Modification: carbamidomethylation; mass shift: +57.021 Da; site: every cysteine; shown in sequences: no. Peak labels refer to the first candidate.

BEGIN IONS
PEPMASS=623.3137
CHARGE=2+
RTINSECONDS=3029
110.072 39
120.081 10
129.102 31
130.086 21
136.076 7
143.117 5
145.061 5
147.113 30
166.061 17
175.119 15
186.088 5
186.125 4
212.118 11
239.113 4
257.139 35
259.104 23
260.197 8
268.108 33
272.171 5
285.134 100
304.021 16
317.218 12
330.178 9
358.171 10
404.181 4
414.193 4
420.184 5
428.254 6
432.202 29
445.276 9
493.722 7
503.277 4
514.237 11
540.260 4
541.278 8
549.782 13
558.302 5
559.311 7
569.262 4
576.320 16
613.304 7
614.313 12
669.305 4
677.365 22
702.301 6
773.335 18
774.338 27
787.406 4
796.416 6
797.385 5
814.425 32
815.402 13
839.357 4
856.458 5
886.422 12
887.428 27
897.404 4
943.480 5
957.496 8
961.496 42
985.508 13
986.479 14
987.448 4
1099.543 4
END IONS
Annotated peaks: {"y1 +K": 147.113, "y2 +I": 260.197, "y3 +G": 317.218, "y4 +Q": 445.276, "y5 +M": 576.320, "y6 +T": 677.365, "y7 +H": 814.425, "y8 +F": 961.496, "y9^2 +H": 549.782, "b2 +FH": 285.134, "b3 +F": 432.202, "b4 +H": 569.262, "b8^2": 493.722, "y1-18": 129.102, "y1-17": 130.086, "y4-17": 428.254, "y6-18^2": 330.178, "y7-18": 796.416, "y8-18": 943.480, "b3-18": 414.193, "a2": 257.139, "precursor-18^2": 614.313, "QG internal": 186.088, "HT internal": 239.113, "immonium H": 110.072, "immonium F": 120.081}
Interpretation: FHFHTMQGIK (prob. 99%)
Mass error: +0.3 ppm
Explained intensity: 57%
Backbone bonds with an ion: 9 of 9
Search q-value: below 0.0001
Precursor neutral mass: 1244.613 Da
Residues whose order the peaks leave open: none

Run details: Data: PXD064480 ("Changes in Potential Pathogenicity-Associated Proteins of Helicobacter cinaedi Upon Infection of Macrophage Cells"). Material from Helicobacter cinaedi CCUG 18818 = ATCC BAA-847 was analysed. The digest was prepared with trypsin. Mass spectrometer: Q Exactive HF.